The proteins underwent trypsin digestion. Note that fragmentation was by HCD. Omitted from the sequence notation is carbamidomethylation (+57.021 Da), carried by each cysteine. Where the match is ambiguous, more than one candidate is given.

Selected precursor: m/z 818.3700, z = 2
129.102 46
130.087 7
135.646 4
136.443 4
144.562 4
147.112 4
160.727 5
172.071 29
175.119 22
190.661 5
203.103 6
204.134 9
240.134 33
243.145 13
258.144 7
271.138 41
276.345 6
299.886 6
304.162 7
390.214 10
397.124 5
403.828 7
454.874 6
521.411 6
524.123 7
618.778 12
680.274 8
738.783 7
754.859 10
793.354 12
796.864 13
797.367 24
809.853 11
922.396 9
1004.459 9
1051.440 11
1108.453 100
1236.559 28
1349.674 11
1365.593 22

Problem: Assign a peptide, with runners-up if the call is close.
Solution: [Carbamyl]-GAVEKGEELSCEER (prob. 99%)

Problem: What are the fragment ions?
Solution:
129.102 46 ?
130.087 7 ?
135.646 4 ?
136.443 4 ?
144.562 4 ?
147.112 4 ?
160.727 5 ?
172.071 29 b2
175.119 22 y1
190.661 5 ?
203.103 6 ?
204.134 9 ?
240.134 33 internal-EK-H2O
243.145 13 a3
258.144 7 internal-EK
271.138 41 b3
276.345 6 ?
299.886 6 ?
304.162 7 y2
390.214 10 ?
397.124 5 ?
403.828 7 ?
454.874 6 ?
521.411 6 ?
524.123 7 ?
618.778 12 y10(2+)
680.274 8 y5
738.783 7 ?
754.859 10 ?
793.354 12 y6
796.864 13 ?
797.367 24 ?
809.853 11 prec-NH3(2+)
922.396 9 y7
1004.459 9 ?
1051.440 11 y8
1108.453 100 y9
1236.559 28 y10
1349.674 11 ?
1365.593 22 y11

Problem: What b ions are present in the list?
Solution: b2 and b3.

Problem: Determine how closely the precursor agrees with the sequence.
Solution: Calculated m/z 818.3676 implies an error of +3.0 ppm.

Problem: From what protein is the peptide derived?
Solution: 14-3-3 protein sigma (SFN, P31947), residues 28 to 41.